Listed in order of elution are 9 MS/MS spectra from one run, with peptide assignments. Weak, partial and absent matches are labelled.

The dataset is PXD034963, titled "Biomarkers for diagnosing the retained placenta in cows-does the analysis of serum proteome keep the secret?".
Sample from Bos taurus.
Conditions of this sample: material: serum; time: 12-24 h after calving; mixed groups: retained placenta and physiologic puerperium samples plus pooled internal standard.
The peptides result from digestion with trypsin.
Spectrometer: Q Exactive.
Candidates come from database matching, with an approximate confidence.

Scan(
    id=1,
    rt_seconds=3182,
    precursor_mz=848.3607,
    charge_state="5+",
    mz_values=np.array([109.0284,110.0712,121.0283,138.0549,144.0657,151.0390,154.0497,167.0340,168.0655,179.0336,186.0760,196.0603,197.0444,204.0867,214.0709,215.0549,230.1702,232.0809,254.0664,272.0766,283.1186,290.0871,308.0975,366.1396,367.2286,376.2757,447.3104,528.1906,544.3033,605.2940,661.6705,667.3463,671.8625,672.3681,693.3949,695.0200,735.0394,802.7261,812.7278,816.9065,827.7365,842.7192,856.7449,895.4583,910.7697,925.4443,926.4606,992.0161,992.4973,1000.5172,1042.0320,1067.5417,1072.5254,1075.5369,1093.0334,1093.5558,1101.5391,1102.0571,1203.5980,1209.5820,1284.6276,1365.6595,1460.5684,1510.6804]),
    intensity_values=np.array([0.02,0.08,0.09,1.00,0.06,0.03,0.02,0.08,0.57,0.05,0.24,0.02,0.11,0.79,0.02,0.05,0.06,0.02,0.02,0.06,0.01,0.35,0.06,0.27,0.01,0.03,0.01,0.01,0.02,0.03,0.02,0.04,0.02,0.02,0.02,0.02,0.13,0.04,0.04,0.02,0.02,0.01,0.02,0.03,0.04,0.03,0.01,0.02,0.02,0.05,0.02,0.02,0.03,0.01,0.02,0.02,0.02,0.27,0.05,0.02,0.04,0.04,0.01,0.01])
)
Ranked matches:
- (tmt)-HTEQAEFHVSDN(HexNAc4Hex5NeuGc2)K(tmt) selected as M+1 (90%)
Interpreted peaks: 376.2757 = y1, 367.2286 = b1, 1072.5254 = b7, 1209.5820 = b8, 605.2940 = b8 2+, 138.0549 = HexNAc fragment oxonium, 144.0657 = HexNAc fragment oxonium, 168.0655 = HexNAc-2H2O oxonium, 186.0760 = HexNAc-H2O oxonium, 204.0867 = HexNAc oxonium, 290.0871 = NeuGc-H2O oxonium, 308.0975 = NeuGc oxonium, 366.1396 = HexHexNAc oxonium, 528.1906 = Hex2HexNAc oxonium, 667.3463 = Y0 3+, 735.0394 = Y1 3+, 802.7261 = Y2 3+, 856.7449 = Y3 3+, 910.7697 = Y4 3+, 1000.5172 = Y0 2+, 1102.0571 = Y1 2+, 1203.5980 = Y2 2+, 1284.6276 = Y3 2+, 110.0712 = imm(H), 230.1702 = tag ion

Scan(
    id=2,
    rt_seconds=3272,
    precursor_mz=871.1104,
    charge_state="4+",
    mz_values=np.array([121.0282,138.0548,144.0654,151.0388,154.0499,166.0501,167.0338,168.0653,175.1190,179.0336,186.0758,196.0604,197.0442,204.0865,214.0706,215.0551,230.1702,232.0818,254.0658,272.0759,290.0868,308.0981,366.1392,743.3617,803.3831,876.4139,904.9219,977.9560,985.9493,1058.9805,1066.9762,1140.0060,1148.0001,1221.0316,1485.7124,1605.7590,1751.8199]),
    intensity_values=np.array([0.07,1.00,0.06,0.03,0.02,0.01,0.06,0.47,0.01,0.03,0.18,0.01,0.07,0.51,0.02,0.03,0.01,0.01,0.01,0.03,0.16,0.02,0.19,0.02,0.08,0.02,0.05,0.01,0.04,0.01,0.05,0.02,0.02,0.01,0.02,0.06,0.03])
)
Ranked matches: unassigned

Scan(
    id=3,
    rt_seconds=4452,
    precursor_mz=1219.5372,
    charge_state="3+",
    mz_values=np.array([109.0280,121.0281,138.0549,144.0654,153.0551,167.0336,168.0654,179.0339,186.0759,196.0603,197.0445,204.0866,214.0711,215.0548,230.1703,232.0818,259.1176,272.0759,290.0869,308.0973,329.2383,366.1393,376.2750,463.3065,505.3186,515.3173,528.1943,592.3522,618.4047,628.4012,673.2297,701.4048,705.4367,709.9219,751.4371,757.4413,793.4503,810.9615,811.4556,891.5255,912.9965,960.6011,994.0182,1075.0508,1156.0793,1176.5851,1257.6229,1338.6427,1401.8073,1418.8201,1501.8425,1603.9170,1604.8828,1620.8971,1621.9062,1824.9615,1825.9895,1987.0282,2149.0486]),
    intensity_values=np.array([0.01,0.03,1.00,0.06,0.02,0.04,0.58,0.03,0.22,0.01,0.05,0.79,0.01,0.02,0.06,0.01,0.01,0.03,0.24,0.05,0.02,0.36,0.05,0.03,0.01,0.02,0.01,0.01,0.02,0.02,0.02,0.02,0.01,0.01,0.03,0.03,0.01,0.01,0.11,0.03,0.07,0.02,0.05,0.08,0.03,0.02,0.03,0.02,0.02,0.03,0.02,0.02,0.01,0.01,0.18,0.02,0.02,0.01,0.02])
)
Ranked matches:
- (tmt)-N(HexNAc4Hex5NeuGc2)DTQILEK(tmt) selected as M+1 (90%)
Interpreted peaks: 376.2750 = y1, 505.3186 = y2, 618.4047 = y3, 960.6011 = y6, 138.0549 = HexNAc fragment oxonium, 144.0654 = HexNAc fragment oxonium, 168.0654 = HexNAc-2H2O oxonium, 186.0759 = HexNAc-H2O oxonium, 204.0866 = HexNAc oxonium, 290.0869 = NeuGc-H2O oxonium, 308.0973 = NeuGc oxonium, 366.1393 = HexHexNAc oxonium, 528.1943 = Hex2HexNAc oxonium, 709.9219 = Y0 2+, 811.4556 = Y1 2+, 912.9965 = Y2 2+, 994.0182 = Y3 2+, 1075.0508 = Y4 2+, 1156.0793 = Y5 2+, 1418.8201 = Y0, 1621.9062 = Y1, 1824.9615 = Y2, 1987.0282 = Y3, 2149.0486 = Y4, 230.1703 = tag ion

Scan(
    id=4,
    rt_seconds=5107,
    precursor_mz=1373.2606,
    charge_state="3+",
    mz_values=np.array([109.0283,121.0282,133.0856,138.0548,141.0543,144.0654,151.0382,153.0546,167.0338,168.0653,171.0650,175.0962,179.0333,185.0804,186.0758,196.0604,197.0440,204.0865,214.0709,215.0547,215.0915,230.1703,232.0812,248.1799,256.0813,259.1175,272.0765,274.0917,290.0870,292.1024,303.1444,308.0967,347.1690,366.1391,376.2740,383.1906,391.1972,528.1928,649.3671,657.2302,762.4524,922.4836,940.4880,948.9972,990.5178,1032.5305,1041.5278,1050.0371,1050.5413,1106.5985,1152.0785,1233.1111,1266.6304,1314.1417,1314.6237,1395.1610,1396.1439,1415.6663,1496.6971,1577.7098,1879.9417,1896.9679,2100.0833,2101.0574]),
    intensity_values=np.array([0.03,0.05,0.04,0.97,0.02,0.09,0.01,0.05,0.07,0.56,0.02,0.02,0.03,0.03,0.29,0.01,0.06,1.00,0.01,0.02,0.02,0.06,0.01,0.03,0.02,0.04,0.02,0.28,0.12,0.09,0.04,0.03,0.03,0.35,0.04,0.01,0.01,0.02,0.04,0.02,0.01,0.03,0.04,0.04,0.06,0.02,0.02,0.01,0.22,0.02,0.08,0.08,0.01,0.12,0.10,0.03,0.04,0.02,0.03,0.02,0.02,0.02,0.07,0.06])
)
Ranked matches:
- (tmt)-N(HexNAc4Hex5NeuAc1NeuGc1)SSLC(cam)ALC(cam)IGSEK(tmt) (90%)
Interpreted peaks: 376.2740 = y1, 649.3671 = y4, 762.4524 = y5, 922.4836 = y6, 1106.5985 = y8, 1266.6304 = y9, 138.0548 = HexNAc fragment oxonium, 144.0654 = HexNAc fragment oxonium, 168.0653 = HexNAc-2H2O oxonium, 186.0758 = HexNAc-H2O oxonium, 204.0865 = HexNAc oxonium, 274.0917 = NeuAc-H2O oxonium, 290.0870 = NeuGc-H2O oxonium, 292.1024 = NeuAc oxonium, 308.0967 = NeuGc oxonium, 366.1391 = HexHexNAc oxonium, 528.1928 = Hex2HexNAc oxonium, 657.2302 = HexHexNAcNeuAc oxonium, 948.9972 = Y0 2+, 1050.5413 = Y1 2+, 1152.0785 = Y2 2+, 1395.1610 = Y5 2+, 1896.9679 = Y0, 230.1703 = tag ion

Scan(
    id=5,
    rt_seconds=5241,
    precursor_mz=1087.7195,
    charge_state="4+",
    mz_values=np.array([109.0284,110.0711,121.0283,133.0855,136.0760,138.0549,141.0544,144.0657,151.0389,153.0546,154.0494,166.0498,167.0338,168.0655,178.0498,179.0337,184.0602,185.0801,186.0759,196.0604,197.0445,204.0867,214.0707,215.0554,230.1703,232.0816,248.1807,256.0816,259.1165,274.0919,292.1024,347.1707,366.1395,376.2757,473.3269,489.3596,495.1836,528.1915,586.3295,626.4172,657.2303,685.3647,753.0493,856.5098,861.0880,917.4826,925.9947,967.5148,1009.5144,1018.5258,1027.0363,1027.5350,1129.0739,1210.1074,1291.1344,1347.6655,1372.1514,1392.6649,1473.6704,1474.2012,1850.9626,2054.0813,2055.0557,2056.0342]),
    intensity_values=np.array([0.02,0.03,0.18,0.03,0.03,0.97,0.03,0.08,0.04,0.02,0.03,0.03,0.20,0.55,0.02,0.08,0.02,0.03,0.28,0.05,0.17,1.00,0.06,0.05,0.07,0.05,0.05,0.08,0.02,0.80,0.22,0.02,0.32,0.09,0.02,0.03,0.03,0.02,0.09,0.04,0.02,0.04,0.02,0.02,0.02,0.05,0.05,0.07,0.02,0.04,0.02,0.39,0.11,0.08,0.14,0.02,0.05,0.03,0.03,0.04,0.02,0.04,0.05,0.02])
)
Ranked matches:
- (tmt)-NENFN(HexNAc4Hex5NeuAc3)FTEHLK(tmt) selected as M+1 (90%)
Interpreted peaks: 376.2757 = y1, 489.3596 = y2, 626.4172 = y3, 856.5098 = y5, 138.0549 = HexNAc fragment oxonium, 144.0657 = HexNAc fragment oxonium, 168.0655 = HexNAc-2H2O oxonium, 186.0759 = HexNAc-H2O oxonium, 204.0867 = HexNAc oxonium, 274.0919 = NeuAc-H2O oxonium, 292.1024 = NeuAc oxonium, 366.1395 = HexHexNAc oxonium, 528.1915 = Hex2HexNAc oxonium, 657.2303 = HexHexNAcNeuAc oxonium, 685.3647 = Y1 3+, 753.0493 = Y2 3+, 861.0880 = Y4 3+, 925.9947 = Y0 2+, 1027.5350 = Y1 2+, 1129.0739 = Y2 2+, 1210.1074 = Y3 2+, 1291.1344 = Y4 2+, 1372.1514 = Y5 2+, 1850.9626 = Y0, 2054.0813 = Y1, 110.0711 = imm(H), 230.1703 = tag ion

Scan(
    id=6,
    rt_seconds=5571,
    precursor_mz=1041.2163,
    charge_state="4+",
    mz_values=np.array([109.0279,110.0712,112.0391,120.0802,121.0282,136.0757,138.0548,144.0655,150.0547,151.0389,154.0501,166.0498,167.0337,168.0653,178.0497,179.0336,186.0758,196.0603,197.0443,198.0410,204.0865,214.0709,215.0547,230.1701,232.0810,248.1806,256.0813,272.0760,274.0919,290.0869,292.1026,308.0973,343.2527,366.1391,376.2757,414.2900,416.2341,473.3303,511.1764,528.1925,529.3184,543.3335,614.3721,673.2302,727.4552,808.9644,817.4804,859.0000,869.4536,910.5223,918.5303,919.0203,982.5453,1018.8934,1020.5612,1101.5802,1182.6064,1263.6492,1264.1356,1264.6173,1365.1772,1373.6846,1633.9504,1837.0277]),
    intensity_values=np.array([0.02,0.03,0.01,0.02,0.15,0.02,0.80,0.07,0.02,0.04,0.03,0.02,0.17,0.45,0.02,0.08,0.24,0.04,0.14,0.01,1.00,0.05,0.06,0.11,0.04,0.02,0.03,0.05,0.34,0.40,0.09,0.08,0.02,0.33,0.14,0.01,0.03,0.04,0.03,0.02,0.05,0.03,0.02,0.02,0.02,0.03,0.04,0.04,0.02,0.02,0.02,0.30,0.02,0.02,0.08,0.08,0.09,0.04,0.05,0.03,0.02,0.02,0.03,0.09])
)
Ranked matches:
- (tmt)-LAEALTTSQNK(tmt) with an N-glycan of about 2528 Da, composition not settled (90%)
Interpreted peaks: 376.2757 = y1, 343.2527 = b1, 414.2900 = b2, 543.3335 = b3, 614.3721 = b4, 727.4552 = b5, 138.0548 = HexNAc fragment oxonium, 144.0655 = HexNAc fragment oxonium, 168.0653 = HexNAc-2H2O oxonium, 186.0758 = HexNAc-H2O oxonium, 204.0865 = HexNAc oxonium, 274.0919 = NeuAc-H2O oxonium, 290.0869 = NeuGc-H2O oxonium, 292.1026 = NeuAc oxonium, 308.0973 = NeuGc oxonium, 366.1391 = HexHexNAc oxonium, 528.1925 = Hex2HexNAc oxonium, 817.4804 = Y0 2+, 919.0203 = Y1 2+, 1020.5612 = Y2 2+, 1101.5802 = Y3 2+, 1182.6064 = Y4 2+, 1263.6492 = Y5 2+, 1633.9504 = Y0, 1837.0277 = Y1, 230.1701 = tag ion

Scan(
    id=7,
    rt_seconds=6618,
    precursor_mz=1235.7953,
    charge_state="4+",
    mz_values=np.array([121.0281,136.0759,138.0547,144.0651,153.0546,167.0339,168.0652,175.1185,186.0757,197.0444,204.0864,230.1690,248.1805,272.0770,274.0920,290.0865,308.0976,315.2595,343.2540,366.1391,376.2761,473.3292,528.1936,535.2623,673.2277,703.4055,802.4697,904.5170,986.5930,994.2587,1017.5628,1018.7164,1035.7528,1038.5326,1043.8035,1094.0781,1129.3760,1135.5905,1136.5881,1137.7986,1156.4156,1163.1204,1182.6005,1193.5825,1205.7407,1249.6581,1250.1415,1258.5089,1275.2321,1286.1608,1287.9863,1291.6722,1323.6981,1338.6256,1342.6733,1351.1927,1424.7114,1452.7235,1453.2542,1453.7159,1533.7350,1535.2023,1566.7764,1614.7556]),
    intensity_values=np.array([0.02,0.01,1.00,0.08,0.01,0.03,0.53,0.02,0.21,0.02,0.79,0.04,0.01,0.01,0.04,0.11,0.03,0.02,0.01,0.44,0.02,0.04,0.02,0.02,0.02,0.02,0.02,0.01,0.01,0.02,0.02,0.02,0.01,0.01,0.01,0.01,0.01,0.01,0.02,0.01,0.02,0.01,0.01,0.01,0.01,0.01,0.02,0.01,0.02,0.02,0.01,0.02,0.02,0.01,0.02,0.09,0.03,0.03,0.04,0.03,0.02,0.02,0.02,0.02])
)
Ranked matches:
- (tmt)-LSC(cam)LVTNLASYDGLNISWSR carrying about 2442 Da of N-glycan of unsettled composition (90%)
Interpreted peaks: 175.1185 = y1, 535.2623 = y4, 343.2540 = b1, 703.4055 = b4, 802.4697 = b5, 1017.5628 = b7, 315.2595 = a1, 138.0547 = HexNAc fragment oxonium, 144.0651 = HexNAc fragment oxonium, 168.0652 = HexNAc-2H2O oxonium, 186.0757 = HexNAc-H2O oxonium, 204.0864 = HexNAc oxonium, 366.1391 = HexHexNAc oxonium, 528.1936 = Hex2HexNAc oxonium, 1249.6581 = Y0 2+, 1351.1927 = Y1 2+, 1452.7235 = Y2 2+, 1533.7350 = Y3 2+, 136.0759 = imm(Y), 230.1690 = tag ion

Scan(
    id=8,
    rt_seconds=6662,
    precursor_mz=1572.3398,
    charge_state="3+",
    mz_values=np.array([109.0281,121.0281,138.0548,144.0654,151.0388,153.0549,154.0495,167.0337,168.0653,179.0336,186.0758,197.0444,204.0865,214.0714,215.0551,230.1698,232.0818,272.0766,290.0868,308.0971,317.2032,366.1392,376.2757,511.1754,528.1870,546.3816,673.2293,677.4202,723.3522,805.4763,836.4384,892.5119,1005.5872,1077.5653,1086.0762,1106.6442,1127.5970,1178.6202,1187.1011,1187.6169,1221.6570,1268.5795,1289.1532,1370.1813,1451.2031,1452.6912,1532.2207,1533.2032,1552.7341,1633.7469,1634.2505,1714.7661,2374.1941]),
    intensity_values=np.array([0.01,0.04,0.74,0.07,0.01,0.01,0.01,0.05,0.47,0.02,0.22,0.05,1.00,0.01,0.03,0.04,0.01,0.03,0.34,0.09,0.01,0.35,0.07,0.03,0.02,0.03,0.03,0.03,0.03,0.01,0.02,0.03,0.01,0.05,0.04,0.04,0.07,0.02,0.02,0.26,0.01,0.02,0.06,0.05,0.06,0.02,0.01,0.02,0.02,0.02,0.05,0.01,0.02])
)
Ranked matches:
- (tmt)-SNYELN(HexNAc4Hex5NeuGc3)DTLSQMGIK(tmt) (90%)
Interpreted peaks: 376.2757 = y1, 546.3816 = y3, 677.4202 = y4, 805.4763 = y5, 892.5119 = y6, 1005.5872 = y7, 1106.6442 = y8, 1221.6570 = y9, 317.2032 = b1, 723.3522 = b4, 836.4384 = b5, 138.0548 = HexNAc fragment oxonium, 144.0654 = HexNAc fragment oxonium, 168.0653 = HexNAc-2H2O oxonium, 186.0758 = HexNAc-H2O oxonium, 204.0865 = HexNAc oxonium, 290.0868 = NeuGc-H2O oxonium, 308.0971 = NeuGc oxonium, 366.1392 = HexHexNAc oxonium, 528.1870 = Hex2HexNAc oxonium, 1086.0762 = Y0 2+, 1187.6169 = Y1 2+, 1289.1532 = Y2 2+, 1370.1813 = Y3 2+, 1451.2031 = Y4 2+, 1532.2207 = Y5 2+, 2374.1941 = Y1, 230.1698 = tag ion

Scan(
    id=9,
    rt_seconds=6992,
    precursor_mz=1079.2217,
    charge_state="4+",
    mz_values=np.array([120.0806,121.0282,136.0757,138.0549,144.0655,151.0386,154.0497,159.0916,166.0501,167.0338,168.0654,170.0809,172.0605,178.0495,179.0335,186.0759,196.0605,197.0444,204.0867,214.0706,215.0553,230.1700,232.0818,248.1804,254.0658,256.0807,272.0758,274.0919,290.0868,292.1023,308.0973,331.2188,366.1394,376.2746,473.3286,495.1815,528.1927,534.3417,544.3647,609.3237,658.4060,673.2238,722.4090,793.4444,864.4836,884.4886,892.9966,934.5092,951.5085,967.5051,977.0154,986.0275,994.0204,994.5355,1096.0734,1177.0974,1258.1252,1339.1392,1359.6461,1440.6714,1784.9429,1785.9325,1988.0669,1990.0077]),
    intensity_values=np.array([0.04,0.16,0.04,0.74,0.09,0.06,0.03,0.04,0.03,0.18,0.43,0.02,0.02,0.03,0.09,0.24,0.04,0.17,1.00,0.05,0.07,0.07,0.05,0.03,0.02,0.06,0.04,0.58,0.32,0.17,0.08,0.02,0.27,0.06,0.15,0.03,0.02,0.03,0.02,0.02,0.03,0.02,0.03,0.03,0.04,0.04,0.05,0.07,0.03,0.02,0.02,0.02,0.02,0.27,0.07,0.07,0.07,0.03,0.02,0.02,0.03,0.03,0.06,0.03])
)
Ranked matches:
- (tmt)-TFMLAASWN(HexNAc4Hex5NeuAc1NeuGc2)GTK(tmt) selected as M+1 (90%)
Interpreted peaks: 376.2746 = y1, 534.3417 = y3, 331.2188 = b1, 609.3237 = b3, 722.4090 = b4, 793.4444 = b5, 864.4836 = b6, 951.5085 = b7, 138.0549 = HexNAc fragment oxonium, 144.0655 = HexNAc fragment oxonium, 168.0654 = HexNAc-2H2O oxonium, 186.0759 = HexNAc-H2O oxonium, 204.0867 = HexNAc oxonium, 274.0919 = NeuAc-H2O oxonium, 290.0868 = NeuGc-H2O oxonium, 292.1023 = NeuAc oxonium, 308.0973 = NeuGc oxonium, 366.1394 = HexHexNAc oxonium, 528.1927 = Hex2HexNAc oxonium, 892.9966 = Y0 2+, 994.5355 = Y1 2+, 1096.0734 = Y2 2+, 1177.0974 = Y3 2+, 1258.1252 = Y4 2+, 1339.1392 = Y5 2+, 1988.0669 = Y1, 120.0806 = imm(F), 159.0916 = imm(W), 230.1700 = tag ion